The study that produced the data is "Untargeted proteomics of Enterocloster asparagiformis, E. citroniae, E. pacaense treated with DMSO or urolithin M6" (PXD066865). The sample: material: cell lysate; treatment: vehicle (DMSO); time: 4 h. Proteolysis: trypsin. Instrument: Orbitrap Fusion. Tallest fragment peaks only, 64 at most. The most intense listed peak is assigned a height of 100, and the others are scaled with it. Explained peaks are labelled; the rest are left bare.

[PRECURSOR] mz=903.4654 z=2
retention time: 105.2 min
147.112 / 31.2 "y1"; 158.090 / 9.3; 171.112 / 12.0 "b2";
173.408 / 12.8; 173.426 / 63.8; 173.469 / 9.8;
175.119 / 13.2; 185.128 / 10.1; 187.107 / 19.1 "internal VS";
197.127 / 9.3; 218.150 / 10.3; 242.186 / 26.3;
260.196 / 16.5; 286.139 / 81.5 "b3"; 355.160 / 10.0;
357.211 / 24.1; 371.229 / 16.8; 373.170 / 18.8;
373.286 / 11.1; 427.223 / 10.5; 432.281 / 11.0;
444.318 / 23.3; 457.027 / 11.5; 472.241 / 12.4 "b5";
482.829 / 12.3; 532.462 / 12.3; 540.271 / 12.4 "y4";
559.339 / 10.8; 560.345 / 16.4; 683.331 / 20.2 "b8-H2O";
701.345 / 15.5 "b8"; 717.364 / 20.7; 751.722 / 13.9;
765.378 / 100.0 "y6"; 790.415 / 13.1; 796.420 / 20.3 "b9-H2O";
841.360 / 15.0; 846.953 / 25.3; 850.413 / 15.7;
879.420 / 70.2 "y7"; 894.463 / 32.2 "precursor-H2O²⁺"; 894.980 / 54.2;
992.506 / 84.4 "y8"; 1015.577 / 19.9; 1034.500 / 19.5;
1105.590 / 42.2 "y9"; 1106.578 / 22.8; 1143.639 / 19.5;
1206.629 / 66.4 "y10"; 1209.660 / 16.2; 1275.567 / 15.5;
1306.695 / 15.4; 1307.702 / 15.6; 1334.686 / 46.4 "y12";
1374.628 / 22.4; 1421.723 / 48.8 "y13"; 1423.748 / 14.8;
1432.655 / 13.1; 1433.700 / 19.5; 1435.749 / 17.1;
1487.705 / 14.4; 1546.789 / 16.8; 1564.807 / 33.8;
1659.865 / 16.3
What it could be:
  GLDVSGATIINPQTYEK | 99%
PTMs: none
Elemental formula: C79H128N20O28
Calculated monoisotopic mass: 1804.9207 Da
Mass error: -2.5 ppm
Bonds covered: 11 of 16
Measured neutral mass: 1804.916 Da
Order taken from the database: G1-L2, G6-A7, P12-Q13, T14-E16